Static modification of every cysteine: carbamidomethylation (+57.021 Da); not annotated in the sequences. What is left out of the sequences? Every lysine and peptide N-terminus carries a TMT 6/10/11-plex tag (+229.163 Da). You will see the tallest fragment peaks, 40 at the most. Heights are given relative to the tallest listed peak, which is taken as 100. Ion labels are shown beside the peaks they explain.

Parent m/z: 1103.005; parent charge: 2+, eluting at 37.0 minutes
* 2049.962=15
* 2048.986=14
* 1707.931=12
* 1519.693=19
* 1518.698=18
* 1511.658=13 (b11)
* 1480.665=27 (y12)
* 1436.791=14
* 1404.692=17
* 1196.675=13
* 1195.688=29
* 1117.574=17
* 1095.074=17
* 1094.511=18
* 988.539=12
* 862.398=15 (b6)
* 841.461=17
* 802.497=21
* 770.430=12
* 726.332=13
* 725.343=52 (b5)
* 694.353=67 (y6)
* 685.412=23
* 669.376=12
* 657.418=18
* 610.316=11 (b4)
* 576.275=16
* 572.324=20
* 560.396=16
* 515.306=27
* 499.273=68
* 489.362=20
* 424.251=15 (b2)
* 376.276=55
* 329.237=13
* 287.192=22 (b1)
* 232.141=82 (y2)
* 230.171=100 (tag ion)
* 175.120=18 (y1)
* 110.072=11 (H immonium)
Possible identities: {"GHGEDHCQFVDSFLDGR": "99%"}
Modifications: only the fixed ones
Elemental formula: C91[13C]4H138N27[15N]O31S
Species: Homo sapiens

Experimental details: The sample was sourced from Homo sapiens. Proteins were subjected to digestion with trypsin. The peptide ions were fragmented by HCD; the mass spectrometer was Q Exactive.